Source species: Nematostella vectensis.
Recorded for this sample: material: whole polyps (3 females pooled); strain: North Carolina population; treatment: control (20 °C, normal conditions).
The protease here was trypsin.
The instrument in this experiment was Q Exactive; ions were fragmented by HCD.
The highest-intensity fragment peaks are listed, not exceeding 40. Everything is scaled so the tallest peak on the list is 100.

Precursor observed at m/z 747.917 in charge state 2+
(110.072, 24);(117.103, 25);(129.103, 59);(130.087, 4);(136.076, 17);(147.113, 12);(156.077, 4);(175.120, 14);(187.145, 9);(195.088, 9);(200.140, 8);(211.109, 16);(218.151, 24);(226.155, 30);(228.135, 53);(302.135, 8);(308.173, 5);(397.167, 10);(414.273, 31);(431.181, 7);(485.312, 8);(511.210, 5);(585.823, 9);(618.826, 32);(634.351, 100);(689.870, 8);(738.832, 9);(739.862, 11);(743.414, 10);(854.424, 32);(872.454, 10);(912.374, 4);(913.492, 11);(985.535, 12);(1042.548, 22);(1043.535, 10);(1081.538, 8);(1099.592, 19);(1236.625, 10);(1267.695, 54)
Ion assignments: {"129.103": "y1-H2O", "130.087": "y1-NH3", "147.113": "y1", "200.140": "a2", "211.109": "b2-NH3", "218.151": "y2", "226.155": "internal PK", "228.135": "b2", "414.273": "y4", "485.312": "y5", "585.823": "y11 2+", "634.351": "y12 2+", "689.870": "y13-NH3 2+", "1042.548": "y10", "1267.695": "y12"}
Top candidate: VQPKEDAELAPVAK
Certainty: 0.99
Modifications: none
Matched intensity: 58%
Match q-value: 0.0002
Protein match: Staphylococcal nuclease domain-containing protein 1 (NEMVEDRAFT_v1g183195, A7RXU0)
Organism: Nematostella vectensis
Residues the ladder does not order: V1-Q2, E5-L9, P11-V12